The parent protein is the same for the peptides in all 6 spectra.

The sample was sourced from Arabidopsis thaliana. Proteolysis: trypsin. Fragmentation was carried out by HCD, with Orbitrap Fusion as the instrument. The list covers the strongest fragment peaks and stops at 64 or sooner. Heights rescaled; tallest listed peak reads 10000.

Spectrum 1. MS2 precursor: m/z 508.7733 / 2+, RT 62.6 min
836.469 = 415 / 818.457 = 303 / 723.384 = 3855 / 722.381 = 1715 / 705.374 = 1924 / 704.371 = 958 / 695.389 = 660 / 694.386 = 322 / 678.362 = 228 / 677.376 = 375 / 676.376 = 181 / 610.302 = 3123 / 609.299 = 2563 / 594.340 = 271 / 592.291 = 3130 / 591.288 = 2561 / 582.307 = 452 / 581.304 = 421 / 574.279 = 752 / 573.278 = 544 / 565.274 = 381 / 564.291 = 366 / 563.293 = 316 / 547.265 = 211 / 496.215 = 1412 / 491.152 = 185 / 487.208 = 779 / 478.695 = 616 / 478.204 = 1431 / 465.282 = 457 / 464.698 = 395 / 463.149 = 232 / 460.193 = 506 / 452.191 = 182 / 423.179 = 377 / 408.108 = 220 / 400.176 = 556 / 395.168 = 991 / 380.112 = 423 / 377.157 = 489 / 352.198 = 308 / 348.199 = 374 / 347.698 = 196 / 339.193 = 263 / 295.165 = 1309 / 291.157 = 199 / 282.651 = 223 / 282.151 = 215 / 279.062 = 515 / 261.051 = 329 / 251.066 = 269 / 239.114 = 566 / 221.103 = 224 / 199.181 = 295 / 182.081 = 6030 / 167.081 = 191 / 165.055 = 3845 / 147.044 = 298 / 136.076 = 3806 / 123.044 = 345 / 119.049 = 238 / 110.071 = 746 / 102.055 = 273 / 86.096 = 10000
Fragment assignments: 182.081 [y1 +Y], 295.165 [y2 +I], 395.168 [b3 +EQH], 496.215 [b4 +T], 609.299 [b5 +L], 722.381 [b6 +I], 377.157 [b3-H2O], 478.204 [b4-H2O], 591.288 [b5-H2O], 704.371 [b6-H2O], 102.055 [a1], 581.304 [a5], 694.386 [a6], 221.103 [int. HT-H2O], 239.114 [int. HT], 352.198 [int. HTL], 465.282 [int. HTLI], 86.096 [Imm-L/I], 110.071 [Imm-H], 136.076 [Imm-Y]
Proposed peptides:
- EQHTLIIY	98%

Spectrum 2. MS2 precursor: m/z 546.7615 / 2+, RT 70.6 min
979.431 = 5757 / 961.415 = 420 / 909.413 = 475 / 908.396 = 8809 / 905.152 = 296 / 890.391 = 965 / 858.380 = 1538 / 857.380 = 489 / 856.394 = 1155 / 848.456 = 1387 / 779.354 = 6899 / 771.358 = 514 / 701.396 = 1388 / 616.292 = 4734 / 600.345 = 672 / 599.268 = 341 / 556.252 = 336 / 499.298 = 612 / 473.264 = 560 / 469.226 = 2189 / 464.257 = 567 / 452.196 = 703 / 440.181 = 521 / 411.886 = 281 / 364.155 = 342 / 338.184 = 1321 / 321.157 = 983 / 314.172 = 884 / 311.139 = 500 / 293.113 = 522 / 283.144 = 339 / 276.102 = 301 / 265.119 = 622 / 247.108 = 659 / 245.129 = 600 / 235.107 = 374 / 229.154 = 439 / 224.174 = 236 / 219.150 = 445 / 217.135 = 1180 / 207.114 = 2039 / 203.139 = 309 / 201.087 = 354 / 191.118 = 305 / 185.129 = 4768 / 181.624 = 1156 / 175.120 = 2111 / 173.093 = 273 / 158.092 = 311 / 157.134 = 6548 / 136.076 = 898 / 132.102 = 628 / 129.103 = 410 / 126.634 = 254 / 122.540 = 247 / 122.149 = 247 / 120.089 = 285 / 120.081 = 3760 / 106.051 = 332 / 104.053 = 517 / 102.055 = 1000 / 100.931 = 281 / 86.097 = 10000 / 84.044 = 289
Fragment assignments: 175.120 [y1 +R], 338.184 [y2 +Y], 469.226 [y3 +M], 616.292 [y4 +F], 779.354 [y5 +Y], 908.396 [y6 +E], 979.431 [y7 +A], 185.129 [b2 +LA], 314.172 [b3 +E], 158.092 [y1-NH3], 321.157 [y2-NH3], 452.196 [y3-NH3], 599.268 [y4-NH3], 890.391 [y6-H2O], 157.134 [a2], 173.093 [int. AE-CO], 201.087 [int. AE], 265.119 [int. EY-CO], 283.144 [int. YF-CO], 293.113 [int. EY], 311.139 [int. YF], 440.181 [int. EYF], 84.044 [Imm-E-H2O], 86.097 [Imm-L/I], 102.055 [Imm-E], 104.053 [Imm-M], 120.081 [Imm-F], 136.076 [Imm-Y]
Proposed peptides:
- LAEYFMYR	99%

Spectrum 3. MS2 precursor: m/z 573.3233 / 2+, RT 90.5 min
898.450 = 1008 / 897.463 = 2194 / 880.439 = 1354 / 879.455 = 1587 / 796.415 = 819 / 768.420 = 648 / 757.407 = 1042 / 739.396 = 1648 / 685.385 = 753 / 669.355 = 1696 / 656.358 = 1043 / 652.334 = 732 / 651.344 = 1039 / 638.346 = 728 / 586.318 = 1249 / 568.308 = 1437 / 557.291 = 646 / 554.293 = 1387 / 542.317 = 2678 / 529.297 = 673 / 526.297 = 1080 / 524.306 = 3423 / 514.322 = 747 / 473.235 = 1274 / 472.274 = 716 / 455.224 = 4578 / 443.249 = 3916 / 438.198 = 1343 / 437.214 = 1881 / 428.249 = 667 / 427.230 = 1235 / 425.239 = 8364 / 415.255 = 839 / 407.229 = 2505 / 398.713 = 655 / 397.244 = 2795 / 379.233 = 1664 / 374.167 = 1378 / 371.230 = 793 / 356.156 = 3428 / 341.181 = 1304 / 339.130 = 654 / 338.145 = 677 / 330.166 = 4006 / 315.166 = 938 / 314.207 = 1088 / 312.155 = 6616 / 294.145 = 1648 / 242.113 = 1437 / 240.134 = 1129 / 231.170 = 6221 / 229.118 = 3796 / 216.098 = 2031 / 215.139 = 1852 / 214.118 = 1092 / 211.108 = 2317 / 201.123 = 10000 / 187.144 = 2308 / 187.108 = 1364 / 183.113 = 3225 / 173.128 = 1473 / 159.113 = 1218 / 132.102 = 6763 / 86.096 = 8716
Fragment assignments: 132.102 [y1 +L], 231.170 [y2 +V], 229.118 [b2 +EV], 330.166 [b3 +T], 443.249 [b4 +I], 542.317 [b5 +V], 656.358 [b6 +N], 757.407 [b7 +T], 314.207 [y3-H2O], 371.230 [y4-H2O], 472.274 [y5-H2O], 586.318 [y6-H2O], 685.385 [y7-H2O], 211.108 [b2-H2O], 312.155 [b3-H2O], 425.239 [b4-H2O], 524.306 [b5-H2O], 638.346 [b6-H2O], 739.396 [b7-H2O], 796.415 [b8-H2O], 897.463 [b9-H2O], 898.450 [b9-NH3], 201.123 [a2], 415.255 [a4], 514.322 [a5], 187.144 [int. TI-CO], 214.118 [int. VN], 215.139 [int. TI], 216.098 [int. NT], 315.166 [int. VNT], 374.167 [int. NTGT], 428.249 [int. TIVN], 86.096 [Imm-L/I]
Proposed peptides:
- EVTIVNTGTVL	99%

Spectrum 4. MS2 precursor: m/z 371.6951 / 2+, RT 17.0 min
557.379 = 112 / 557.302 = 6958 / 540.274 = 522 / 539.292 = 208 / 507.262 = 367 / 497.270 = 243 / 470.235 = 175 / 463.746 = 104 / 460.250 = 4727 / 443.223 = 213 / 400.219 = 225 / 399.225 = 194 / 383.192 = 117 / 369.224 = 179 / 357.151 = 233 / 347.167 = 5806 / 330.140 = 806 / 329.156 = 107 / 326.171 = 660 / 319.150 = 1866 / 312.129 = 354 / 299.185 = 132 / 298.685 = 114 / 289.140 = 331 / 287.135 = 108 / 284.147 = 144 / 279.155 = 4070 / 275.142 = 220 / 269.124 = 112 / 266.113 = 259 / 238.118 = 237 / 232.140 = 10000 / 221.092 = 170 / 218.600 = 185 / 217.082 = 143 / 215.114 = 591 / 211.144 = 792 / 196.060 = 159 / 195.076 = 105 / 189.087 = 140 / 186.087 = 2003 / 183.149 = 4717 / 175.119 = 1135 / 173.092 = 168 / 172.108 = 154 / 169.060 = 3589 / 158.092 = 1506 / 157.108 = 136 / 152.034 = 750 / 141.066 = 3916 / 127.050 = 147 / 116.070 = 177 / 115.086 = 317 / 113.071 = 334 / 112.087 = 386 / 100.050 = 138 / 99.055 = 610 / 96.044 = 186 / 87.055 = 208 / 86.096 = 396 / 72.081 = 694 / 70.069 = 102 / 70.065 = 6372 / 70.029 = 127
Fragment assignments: 175.119 [y1 +R], 232.140 [y2 +G], 347.167 [y3 +D], 460.250 [y4 +I], 557.302 [y5 +P], 279.155 [y5²⁺], 186.087 [b2 +AN], 157.108 [y1-H2O], 215.114 [y2-NH3], 329.156 [y3-H2O], 330.140 [y3-NH3], 443.223 [y4-NH3], 539.292 [y5-H2O], 540.274 [y5-NH3], 169.060 [b2-NH3], 266.113 [b3-NH3], 158.092 [a2], 183.149 [int. PI-CO], 211.144 [int. PI], 326.171 [int. PID], 383.192 [int. PIDG], 70.065 [Imm-P], 86.096 [Imm-L/I], 87.055 [Imm-N], 112.087 [Imm-R-NH3]
Proposed peptides:
- ANPIDGR	99%

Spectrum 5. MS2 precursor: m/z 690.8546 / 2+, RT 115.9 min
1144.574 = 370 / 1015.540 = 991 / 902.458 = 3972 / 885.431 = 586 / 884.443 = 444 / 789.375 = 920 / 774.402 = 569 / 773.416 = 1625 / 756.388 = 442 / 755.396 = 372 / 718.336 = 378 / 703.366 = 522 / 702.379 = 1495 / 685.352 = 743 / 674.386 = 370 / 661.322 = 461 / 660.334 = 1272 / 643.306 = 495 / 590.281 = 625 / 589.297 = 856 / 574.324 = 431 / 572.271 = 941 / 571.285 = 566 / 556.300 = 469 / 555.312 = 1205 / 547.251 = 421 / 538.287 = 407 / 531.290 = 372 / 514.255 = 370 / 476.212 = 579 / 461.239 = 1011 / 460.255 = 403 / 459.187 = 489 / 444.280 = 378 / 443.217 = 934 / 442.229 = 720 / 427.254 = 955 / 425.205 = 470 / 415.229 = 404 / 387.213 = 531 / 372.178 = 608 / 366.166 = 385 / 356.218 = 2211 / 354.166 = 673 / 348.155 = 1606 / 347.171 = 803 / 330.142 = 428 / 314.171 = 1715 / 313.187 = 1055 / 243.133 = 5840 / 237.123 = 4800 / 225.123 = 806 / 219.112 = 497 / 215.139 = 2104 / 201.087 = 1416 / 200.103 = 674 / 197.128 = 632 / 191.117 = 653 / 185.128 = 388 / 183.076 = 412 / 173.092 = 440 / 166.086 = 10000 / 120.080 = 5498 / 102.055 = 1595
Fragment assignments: 166.086 [y1 +F], 237.123 [y2 +A], 366.166 [y3 +E], 243.133 [b2 +LE], 356.218 [b3 +L], 427.254 [b4 +A], 555.312 [b5 +Q], 702.379 [b6 +F], 773.416 [b7 +A], 902.458 [b8 +E], 1015.540 [b9 +L], 219.112 [y2-H2O], 348.155 [y3-H2O], 461.239 [y4-H2O], 590.281 [y5-H2O], 661.322 [y6-H2O], 225.123 [b2-H2O], 538.287 [b5-NH3], 685.352 [b6-NH3], 756.388 [b7-NH3], 884.443 [b8-H2O], 885.431 [b8-NH3], 215.139 [a2], 674.386 [a6], 173.092 [int. AE-CO], 183.076 [int. AE-H2O], 185.128 [int. LA], 200.103 [int. AQ], 201.087 [int. AE], 313.187 [int. LAQ], 314.171 [int. ELA], 347.171 [int. AQF], 354.166 [int. ELE-H2O], 372.178 [int. ELE], 442.229 [int. ELAQ], 460.255 [int. LAQF], 476.212 [int. QFAE], 102.055 [Imm-E], 120.080 [Imm-F]
Proposed peptides:
- LELAQFAELEAF	99%

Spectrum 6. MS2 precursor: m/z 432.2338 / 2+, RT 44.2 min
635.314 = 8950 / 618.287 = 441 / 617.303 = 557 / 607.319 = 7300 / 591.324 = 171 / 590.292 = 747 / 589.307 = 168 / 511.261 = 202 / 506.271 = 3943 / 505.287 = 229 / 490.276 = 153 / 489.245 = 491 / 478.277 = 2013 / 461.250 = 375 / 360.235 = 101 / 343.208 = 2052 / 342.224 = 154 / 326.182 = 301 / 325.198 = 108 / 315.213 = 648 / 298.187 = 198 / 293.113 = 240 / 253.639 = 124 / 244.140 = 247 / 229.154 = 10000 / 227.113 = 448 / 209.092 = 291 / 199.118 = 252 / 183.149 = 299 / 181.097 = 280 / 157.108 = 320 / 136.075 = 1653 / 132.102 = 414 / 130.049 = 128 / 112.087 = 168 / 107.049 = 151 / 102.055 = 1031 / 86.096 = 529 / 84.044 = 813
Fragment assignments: 132.102 [y1 +L], 229.154 [y2 +P], 244.140 [b2 +RS], 343.208 [b3 +V], 506.271 [b4 +Y], 253.639 [b4²⁺], 635.314 [b5 +E], 227.113 [b2-NH3], 325.198 [b3-H2O], 326.182 [b3-NH3], 489.245 [b4-NH3], 617.303 [b5-H2O], 618.287 [b5-NH3], 315.213 [a3], 478.277 [a4], 607.319 [a5], 293.113 [int. YE], 84.044 [Imm-E-H2O], 86.096 [Imm-L/I], 102.055 [Imm-E], 112.087 [Imm-R-NH3], 136.075 [Imm-Y]
Proposed peptides:
- RSVYEPL	98%

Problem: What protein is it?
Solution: ATP synthase subunit alpha, chloroplastic (atpA, P56757).

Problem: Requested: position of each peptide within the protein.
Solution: EVTIVNTGTVL (23-33), ANPIDGR (113-119), RSVYEPL (141-147), LAEYFMYR (246-253), EQHTLIIY (254-261), LELAQFAELEAF (385-396).

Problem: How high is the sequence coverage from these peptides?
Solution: Coverage by residue: 53 of 507 (10%).